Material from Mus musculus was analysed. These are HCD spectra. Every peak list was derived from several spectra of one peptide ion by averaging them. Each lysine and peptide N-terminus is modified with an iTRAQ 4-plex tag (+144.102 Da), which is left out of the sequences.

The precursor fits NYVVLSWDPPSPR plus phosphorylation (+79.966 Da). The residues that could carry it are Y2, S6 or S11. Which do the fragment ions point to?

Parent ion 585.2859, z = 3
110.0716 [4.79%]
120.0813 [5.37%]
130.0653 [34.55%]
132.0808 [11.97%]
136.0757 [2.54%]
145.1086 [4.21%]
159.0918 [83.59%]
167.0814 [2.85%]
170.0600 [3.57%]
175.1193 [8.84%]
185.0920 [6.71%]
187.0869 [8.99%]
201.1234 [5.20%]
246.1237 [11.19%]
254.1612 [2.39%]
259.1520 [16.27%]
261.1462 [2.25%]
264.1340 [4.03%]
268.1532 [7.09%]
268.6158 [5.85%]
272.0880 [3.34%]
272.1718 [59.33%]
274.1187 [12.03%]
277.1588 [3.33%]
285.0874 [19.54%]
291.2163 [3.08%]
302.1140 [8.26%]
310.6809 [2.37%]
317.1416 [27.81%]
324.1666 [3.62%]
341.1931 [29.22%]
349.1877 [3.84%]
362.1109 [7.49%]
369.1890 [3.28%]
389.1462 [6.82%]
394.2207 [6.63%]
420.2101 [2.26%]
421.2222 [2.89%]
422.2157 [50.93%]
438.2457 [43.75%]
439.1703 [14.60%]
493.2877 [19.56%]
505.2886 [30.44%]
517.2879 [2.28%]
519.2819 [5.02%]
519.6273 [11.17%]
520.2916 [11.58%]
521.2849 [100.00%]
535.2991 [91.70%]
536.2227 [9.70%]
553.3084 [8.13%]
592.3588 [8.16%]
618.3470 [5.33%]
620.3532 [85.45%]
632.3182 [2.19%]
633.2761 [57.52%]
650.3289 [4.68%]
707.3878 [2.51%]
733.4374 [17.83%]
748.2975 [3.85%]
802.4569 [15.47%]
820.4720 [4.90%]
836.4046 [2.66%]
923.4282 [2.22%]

Agreement with y5++ at 317.1416, y3 at 439.1703 and y5 at 633.2761 is found for S11 but not for S6. A fit to b3 at 521.2849, b4 at 620.3532 and y5 at 633.2761 is obtained with S11 and not with Y2. The peptide is NYVVLSWDPPS[+79.9663]PR, with the modification on S11.

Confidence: 99%
Peak assignments: 136.0757 -> imm. Y | 145.1086 -> tag ion | 159.0918 -> imm. W | 175.1193 -> y1 | 201.1234 -> int(LS) | 246.1237 -> int(SW-CO) | 254.1612 -> y2-H2O | 259.1520 -> b1 | 268.1532 -> y5-H3PO4++ | 268.6158 -> y4++ | 272.1718 -> y2 | 274.1187 -> int(SW) | 302.1140 -> int(WD) | 317.1416 -> y5++ | 341.1931 -> y3-H3PO4 | 362.1109 -> int(PPS[+79.9663]) | 389.1462 -> int(SWD) | 394.2207 -> a2 | 422.2157 -> b2 | 438.2457 -> y4-H3PO4 | 439.1703 -> y3 | 493.2877 -> a3 | 521.2849 -> b3 | 535.2991 -> y5-H3PO4 | 536.2227 -> y4 | 592.3588 -> a4 | 620.3532 -> b4 | 633.2761 -> y5 | 650.3289 -> y6-H3PO4 | 733.4374 -> b5 | 748.2975 -> y6 | 802.4569 -> b6-H2O | 820.4720 -> b6 | 836.4046 -> y7-H3PO4